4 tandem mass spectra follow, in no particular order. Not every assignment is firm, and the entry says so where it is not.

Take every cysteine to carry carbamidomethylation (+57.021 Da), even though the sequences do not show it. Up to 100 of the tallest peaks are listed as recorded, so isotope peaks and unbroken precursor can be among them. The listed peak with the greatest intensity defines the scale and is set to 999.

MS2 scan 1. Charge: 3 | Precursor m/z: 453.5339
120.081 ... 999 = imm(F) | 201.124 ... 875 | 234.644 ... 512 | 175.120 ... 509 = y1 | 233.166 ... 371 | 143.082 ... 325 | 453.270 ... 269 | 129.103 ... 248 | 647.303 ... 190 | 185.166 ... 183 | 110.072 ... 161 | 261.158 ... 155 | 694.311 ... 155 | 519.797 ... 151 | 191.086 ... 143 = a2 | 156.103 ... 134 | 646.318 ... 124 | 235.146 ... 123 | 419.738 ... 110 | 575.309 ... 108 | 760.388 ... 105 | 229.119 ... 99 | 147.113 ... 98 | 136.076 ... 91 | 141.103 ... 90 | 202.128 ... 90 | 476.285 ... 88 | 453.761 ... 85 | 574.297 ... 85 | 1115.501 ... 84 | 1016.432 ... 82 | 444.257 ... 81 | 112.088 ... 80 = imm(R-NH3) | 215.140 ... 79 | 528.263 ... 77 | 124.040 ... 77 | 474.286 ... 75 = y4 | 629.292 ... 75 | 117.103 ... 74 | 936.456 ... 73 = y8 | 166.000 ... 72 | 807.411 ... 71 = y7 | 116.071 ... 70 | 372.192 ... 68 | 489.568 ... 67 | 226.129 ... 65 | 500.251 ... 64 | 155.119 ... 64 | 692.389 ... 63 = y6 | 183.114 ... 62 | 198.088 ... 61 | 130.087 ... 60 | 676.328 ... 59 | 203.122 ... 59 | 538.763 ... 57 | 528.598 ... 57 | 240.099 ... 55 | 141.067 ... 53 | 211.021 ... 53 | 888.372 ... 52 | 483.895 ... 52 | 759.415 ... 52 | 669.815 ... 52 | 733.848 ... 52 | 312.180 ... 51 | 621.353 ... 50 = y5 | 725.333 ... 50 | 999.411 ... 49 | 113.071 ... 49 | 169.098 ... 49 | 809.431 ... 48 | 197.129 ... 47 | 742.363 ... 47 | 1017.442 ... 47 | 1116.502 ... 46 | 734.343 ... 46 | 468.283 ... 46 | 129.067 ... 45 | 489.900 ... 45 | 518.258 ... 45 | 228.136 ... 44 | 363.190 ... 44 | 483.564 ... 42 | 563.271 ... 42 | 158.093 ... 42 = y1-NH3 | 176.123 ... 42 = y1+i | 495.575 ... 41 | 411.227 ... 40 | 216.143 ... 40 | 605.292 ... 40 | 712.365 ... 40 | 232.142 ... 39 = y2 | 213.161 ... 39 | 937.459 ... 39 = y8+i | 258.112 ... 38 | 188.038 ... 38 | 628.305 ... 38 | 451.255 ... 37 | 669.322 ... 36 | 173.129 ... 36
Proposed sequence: SMGM[Oxidation]EDAFNKGR
Reliability: 75%
Lower-ranked matches: SM[Oxidation]GMEDAFNKGR (confidence 20%)
From protein: Plasminogen activator inhibitor 2 (SERPINB2, P05120)

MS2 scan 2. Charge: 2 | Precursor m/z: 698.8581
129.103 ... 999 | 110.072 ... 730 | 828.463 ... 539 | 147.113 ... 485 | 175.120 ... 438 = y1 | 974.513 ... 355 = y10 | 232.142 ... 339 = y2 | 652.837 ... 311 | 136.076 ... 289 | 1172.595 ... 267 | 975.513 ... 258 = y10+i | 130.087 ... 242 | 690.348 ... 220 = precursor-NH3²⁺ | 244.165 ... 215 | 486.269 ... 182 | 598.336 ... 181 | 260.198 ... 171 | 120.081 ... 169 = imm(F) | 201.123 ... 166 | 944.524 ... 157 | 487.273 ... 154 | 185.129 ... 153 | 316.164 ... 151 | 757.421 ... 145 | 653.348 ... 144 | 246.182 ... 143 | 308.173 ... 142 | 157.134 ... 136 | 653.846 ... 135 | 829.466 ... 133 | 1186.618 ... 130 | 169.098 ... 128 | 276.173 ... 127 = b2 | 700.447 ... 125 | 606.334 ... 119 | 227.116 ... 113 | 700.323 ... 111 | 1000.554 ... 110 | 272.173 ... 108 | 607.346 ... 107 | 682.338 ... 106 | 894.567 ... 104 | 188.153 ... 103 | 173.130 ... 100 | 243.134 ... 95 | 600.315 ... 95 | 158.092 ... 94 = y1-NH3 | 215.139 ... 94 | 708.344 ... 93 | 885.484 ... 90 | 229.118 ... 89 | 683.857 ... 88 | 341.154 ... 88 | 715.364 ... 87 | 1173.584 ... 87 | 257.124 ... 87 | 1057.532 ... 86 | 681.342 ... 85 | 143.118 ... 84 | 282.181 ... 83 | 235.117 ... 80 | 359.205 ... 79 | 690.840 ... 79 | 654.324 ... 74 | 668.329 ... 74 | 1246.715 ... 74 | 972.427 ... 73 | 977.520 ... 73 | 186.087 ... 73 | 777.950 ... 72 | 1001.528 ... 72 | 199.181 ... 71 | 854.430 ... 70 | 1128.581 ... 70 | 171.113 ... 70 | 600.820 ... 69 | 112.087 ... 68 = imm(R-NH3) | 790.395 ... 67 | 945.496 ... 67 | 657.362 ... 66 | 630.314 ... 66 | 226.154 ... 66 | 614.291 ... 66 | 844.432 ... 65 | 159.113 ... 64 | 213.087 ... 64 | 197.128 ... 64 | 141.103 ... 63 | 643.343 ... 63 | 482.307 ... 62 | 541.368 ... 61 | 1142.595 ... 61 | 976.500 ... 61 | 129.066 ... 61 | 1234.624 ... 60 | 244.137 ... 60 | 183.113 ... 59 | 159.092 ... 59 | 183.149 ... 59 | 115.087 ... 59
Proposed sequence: FKM[Oxidation]PSFGVSAPGR
Reliability: 90%
Matched intensity: 15%
From protein: Protein AHNAK2 (AHNAK2, Q8IVF2)

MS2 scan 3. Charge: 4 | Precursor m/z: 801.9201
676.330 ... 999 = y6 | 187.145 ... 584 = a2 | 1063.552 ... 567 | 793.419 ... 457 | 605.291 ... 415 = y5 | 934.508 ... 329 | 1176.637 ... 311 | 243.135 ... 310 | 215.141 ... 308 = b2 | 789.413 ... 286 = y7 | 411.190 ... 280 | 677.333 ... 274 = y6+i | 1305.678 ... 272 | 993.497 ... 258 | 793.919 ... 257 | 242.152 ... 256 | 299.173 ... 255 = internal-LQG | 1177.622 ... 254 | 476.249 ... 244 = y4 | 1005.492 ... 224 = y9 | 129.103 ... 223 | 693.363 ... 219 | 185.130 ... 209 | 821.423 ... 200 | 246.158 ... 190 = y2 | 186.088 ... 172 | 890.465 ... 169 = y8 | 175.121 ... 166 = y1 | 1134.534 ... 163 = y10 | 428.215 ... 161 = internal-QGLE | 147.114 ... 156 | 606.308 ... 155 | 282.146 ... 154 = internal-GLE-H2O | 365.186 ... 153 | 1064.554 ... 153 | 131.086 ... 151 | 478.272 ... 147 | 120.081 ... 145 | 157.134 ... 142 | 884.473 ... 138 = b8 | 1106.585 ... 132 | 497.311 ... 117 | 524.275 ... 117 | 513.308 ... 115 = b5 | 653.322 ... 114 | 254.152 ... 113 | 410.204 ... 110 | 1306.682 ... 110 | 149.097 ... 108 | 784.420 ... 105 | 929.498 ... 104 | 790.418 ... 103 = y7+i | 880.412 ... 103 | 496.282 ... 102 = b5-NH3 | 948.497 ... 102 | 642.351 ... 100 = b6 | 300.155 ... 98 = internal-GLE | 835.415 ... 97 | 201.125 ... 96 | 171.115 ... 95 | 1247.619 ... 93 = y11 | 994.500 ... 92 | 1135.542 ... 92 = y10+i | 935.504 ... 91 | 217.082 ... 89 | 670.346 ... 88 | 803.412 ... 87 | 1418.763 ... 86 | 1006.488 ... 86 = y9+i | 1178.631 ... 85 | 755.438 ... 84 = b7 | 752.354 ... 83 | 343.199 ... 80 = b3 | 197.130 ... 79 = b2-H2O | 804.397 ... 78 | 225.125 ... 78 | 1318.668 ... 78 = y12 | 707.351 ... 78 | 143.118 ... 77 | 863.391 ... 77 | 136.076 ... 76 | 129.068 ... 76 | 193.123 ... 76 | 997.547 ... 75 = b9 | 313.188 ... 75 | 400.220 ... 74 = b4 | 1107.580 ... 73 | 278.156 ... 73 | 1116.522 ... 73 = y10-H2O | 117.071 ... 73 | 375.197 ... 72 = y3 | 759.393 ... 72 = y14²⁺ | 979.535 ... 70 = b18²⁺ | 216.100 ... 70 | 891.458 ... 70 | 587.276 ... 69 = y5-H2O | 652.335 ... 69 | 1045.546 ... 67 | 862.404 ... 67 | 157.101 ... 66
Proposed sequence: TLQGLEIELQSQLSM[Oxidation]KAALEDTLAETEAR
Reliability: 99%
Matched intensity: 40%
From protein: Keratin, type I cytoskeletal 19 (KRT19, P08727)

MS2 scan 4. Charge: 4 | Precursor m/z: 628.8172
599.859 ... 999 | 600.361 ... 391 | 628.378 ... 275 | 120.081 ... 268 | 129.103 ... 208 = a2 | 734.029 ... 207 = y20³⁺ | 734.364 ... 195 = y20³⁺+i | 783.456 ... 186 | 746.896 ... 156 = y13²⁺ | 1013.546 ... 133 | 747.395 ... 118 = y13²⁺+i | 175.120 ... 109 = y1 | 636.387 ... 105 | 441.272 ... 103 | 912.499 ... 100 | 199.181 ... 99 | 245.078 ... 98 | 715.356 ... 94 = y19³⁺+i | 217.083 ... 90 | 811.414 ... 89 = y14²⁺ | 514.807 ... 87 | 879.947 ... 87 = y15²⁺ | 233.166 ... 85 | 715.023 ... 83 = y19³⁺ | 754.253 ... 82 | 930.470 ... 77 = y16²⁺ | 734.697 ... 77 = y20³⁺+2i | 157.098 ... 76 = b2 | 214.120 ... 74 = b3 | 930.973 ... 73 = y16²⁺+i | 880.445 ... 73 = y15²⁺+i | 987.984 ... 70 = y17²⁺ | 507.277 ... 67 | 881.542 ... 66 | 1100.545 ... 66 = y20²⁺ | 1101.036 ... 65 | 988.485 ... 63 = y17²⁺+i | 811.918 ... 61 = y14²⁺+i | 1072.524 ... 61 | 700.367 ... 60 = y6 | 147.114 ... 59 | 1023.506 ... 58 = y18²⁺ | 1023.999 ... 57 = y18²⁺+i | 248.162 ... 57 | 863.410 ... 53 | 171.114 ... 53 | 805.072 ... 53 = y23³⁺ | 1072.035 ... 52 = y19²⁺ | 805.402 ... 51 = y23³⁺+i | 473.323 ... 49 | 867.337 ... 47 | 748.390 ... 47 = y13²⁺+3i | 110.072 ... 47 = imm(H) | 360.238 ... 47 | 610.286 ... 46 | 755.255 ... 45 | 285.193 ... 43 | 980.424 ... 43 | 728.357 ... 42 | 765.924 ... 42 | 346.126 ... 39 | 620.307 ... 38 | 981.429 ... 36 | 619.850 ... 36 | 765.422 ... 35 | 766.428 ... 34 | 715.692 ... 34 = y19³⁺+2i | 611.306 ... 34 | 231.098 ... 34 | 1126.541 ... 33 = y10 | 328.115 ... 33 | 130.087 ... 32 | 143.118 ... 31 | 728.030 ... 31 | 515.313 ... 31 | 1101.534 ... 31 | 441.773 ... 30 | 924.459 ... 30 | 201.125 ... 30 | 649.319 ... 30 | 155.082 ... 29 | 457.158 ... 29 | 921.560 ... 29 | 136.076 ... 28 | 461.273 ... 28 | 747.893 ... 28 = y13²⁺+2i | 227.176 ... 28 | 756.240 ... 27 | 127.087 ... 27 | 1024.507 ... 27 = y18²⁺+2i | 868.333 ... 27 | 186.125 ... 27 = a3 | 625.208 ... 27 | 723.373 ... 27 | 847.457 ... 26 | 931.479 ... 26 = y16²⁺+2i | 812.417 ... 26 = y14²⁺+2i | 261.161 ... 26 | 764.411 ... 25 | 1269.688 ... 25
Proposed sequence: VGGVGPADTHEPLRPEAEPGELER
Reliability: 99%
Matched intensity: 35%
From protein: Myosin phosphatase Rho-interacting protein (MPRIP, Q6WCQ1)

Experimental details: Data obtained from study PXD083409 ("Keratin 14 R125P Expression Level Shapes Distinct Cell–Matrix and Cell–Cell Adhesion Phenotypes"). Species of origin: Homo sapiens. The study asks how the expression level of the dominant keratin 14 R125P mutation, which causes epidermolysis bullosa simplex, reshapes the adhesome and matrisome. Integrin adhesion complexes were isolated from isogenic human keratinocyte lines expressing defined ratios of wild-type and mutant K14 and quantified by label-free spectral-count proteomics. Experimental condition: material: integrin adhesion complexes from keratinocytes; time: 72 h culture; extract: DTBP-crosslinked integrin adhesion complex isolation, in-gel trypsin digestion. Digestion: trypsin. Tandem mass spectra were obtained on Q Exactive HF.